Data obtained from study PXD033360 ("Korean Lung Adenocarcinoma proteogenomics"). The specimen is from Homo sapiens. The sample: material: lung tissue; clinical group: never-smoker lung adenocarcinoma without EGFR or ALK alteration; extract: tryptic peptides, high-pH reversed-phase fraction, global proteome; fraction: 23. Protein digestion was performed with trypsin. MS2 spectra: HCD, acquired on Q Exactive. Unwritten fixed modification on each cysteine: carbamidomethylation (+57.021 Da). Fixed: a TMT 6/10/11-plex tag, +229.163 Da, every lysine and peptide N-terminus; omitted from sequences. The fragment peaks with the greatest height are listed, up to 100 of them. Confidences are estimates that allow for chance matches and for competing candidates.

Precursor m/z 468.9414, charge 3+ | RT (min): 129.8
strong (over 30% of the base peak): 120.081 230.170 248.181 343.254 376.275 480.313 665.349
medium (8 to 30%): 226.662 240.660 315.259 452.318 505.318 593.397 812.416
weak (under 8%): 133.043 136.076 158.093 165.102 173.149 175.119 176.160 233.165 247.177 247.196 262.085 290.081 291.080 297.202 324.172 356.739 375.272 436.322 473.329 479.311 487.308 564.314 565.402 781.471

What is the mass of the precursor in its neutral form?
Applying (m/z − 1.00728) × 3 yields 1403.802 Da.

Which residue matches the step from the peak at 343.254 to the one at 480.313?
The gap amounts to 137.059; the matching residue is histidine (H) at residue mass 137.059.

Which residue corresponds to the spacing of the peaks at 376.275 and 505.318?
The spacing of 129.043 matches glutamate (E), whose residue mass is 129.043.

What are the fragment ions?
376.28 y1 +K
505.32 y2 +E
665.35 y3 +C
812.42 y4 +F
343.25 b1 +L
480.31 b2 +H
240.66 b2++
593.40 b3 +L
297.20 b3++
487.31 y2-H2O
324.17 y3-H2O++
315.26 a1
452.32 a2
565.40 a3
262.09 CE-CO internal
290.08 CE internal
120.08 imm(F)
133.04 imm(C(cam))
230.17 tag ion

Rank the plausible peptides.
LHLFCEK (prob. 99%)

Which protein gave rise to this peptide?
E3 ubiquitin-protein ligase TRIM21 (TRIM21, P19474), residues 99 to 105.

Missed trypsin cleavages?
None were missed.

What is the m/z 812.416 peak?
The annotation at m/z 812.416 is y4, which stands for the last 4 residues (FCEK), charge 1+.

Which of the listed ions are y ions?
y1, y2, y3 and y4.